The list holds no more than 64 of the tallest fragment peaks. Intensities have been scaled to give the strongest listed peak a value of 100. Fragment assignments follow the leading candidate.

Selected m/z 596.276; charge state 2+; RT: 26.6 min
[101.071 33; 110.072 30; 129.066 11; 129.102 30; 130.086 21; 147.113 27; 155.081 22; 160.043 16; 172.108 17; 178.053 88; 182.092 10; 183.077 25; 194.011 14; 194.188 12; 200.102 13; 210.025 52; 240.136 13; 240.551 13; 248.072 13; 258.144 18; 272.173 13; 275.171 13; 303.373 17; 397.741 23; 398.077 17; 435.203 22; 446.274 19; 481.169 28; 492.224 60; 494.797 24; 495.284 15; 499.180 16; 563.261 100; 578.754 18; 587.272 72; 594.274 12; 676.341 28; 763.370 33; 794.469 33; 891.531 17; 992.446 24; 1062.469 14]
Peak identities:
mz,ion
563.261,y(5)
587.272,p-H2O++
492.224,y(4)
101.071,a(1)
763.370,y(7)
129.102,y(1)-H2O
676.341,y(6)
147.113,y(1)
183.077,b(2)-NH3
992.446,y(9)
435.203,y(3)
130.086,y(1)-NH3
258.144,y(2)-NH3
172.108,a(2)
499.180,b(5)-NH3
275.171,y(2)
200.102,b(2)
129.066,int AG
182.092,b(2)-H2O
Candidate: QADNSLAGC(cam)QK
Assignment confidence: 99%
Mods: carbamidomethylation on C9
Monoisotopic mass: 1190.5350 Da
Explained intensity: 52%
Bonds covered: 8 of 10
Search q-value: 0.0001
Precursor neutral mass: 1190.537 Da
Order not fixed by the main ion series: Q1-A2, D3-N4

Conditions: The protease used was trypsin. Mass spectrometer: Q Exactive. Fragmentation method: HCD.